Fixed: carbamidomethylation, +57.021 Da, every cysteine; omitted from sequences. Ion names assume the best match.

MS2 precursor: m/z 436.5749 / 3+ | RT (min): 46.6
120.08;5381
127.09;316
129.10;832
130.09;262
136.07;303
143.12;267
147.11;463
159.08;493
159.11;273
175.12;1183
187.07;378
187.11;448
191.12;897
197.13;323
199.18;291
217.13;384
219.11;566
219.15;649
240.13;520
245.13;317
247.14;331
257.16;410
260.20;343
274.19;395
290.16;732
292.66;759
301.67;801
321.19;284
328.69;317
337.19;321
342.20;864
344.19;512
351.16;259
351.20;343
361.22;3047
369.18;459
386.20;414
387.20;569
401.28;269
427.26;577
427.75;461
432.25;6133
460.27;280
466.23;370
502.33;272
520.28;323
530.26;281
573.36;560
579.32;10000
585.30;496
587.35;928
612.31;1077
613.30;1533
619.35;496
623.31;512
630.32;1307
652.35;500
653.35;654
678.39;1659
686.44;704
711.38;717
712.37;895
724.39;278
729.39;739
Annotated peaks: 175.12 = y1+ | 274.19 = y2+ | 361.22 = y3+ | 432.25 = y4+ | 579.32 = y5+ | 290.16 = y5++ | 678.39 = y6+ | 257.16 = b2+ | 386.20 = b3+ | 630.32 = b5+ | 729.39 = b6+ | 344.19 = y3-NH3+ | 240.13 = b2-NH3+ | 120.08 = b2-H2O++ | 369.18 = b3-NH3+ | 466.23 = b4-NH3+ | 612.31 = b5-H2O+ | 613.30 = b5-NH3+ | 711.38 = b6-H2O+ | 712.37 = b6-NH3+ | 159.08 = AS internal | 159.11 = SV-CO internal | 187.11 = SV internal | 191.12 = FA-CO internal | 217.13 = PF-CO internal | 219.11 = FA internal | 219.15 = FV-CO internal | 245.13 = PF internal | 247.14 = FV internal
Sequence: QKEPFVFASVR [near certain]
Mods: none | Molecular formula: C61H94N16O16 | Monoisotopic mass: 1306.7034 Da | Mass error: -0.4 ppm | Intensity explained: 72% | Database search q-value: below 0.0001 | Protein match: Neurochondrin (NCDN, Q9UBB6) | Protein positions: 387-397 | Neutral mass: 1306.703 Da

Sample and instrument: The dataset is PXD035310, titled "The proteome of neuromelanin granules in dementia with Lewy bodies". The analysed material came from Homo sapiens. Digestion enzyme: trypsin. Recorded with HCD fragmentation (instrument: Orbitrap Fusion Lumos).